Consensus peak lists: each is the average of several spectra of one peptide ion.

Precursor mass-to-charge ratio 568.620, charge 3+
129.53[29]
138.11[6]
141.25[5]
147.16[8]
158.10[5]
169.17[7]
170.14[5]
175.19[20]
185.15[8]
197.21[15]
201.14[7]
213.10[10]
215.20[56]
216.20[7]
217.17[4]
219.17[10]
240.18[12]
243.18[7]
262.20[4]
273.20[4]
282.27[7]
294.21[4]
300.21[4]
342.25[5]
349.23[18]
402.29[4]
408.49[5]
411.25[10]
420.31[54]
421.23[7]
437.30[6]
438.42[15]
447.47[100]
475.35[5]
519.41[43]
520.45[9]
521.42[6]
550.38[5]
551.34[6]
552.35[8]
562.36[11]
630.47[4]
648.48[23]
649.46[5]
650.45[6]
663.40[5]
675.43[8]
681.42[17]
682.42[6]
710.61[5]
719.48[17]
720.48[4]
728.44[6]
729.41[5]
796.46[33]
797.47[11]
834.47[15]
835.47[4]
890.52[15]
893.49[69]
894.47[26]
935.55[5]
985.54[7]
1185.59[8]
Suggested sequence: EKPALETTDAEVASSR (99%)
Theoretical neutral mass: 1702.8374 Da | Explained intensity: 35% | Cleavages seen: 11 of 15 | Residues the ladder does not order: E1-K2, A4-T7
Interpreted peaks:
m/z 175.19: y(1)
m/z 262.20: y(2)
m/z 349.23: y(3)
m/z 420.31: y(4)
m/z 519.41: y(5)
m/z 648.48: y(6)
m/z 719.48: y(7)
m/z 834.47: y(8)
m/z 935.55: y(9)
m/z 675.43: y(13) 2+
m/z 129.53: b(2) 2+
m/z 985.54: b(9)
m/z 1185.59: b(11)
m/z 402.29: y(4)-H2O
m/z 630.47: y(6)-H2O
m/z 240.18: b(2)-H2O
m/z 650.45: b(6)-H2O
m/z 421.23: y(4) M+1
m/z 520.45: y(5) M+1
m/z 649.46: y(6) M+1
m/z 720.48: y(7) M+1
m/z 835.47: y(8) M+1

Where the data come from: organism=Zea mays. Spectra were acquired by HCD fragmentation. Expect fragment mass errors of up to 0.5 m/z.